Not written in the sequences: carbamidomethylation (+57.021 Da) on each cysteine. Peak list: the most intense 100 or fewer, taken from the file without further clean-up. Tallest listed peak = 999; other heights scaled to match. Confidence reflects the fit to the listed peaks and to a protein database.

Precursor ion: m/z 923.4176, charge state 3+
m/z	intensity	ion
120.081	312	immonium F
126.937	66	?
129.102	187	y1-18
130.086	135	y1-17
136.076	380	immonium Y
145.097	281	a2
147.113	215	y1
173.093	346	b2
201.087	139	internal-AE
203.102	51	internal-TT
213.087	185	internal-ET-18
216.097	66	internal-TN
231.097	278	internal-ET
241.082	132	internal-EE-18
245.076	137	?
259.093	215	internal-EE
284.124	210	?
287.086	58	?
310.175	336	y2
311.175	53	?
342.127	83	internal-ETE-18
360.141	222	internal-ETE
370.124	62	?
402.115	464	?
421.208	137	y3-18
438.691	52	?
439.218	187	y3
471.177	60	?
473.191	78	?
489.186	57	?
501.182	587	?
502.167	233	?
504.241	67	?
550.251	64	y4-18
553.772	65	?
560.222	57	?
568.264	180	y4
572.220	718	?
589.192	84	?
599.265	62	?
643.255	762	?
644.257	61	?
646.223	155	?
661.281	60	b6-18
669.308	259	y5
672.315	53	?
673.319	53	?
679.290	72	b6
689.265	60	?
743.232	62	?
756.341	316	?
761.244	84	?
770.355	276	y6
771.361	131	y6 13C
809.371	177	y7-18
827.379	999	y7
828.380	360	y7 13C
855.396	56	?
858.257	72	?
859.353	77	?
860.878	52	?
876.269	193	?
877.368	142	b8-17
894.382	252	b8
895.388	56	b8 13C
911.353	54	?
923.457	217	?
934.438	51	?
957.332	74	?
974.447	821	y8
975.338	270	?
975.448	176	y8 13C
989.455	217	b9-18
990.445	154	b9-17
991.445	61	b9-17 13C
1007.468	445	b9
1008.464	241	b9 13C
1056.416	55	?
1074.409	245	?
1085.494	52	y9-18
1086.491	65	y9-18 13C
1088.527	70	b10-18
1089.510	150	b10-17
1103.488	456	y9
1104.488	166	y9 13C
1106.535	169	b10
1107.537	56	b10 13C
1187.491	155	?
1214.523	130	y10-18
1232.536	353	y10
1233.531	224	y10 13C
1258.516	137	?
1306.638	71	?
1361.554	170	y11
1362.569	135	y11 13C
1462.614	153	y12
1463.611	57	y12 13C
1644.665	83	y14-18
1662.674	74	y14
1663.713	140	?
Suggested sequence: TAYDDLTNLVAETEEEFGTTEEYK, 99%
Bonds covered: 17 of 23
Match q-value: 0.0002
Order not fixed by the main ion series: T1-A2, Y3-L6, T7-N8, A11-E12

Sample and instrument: Peptides were generated by digestion with trypsin. Method used for fragmentation: HCD.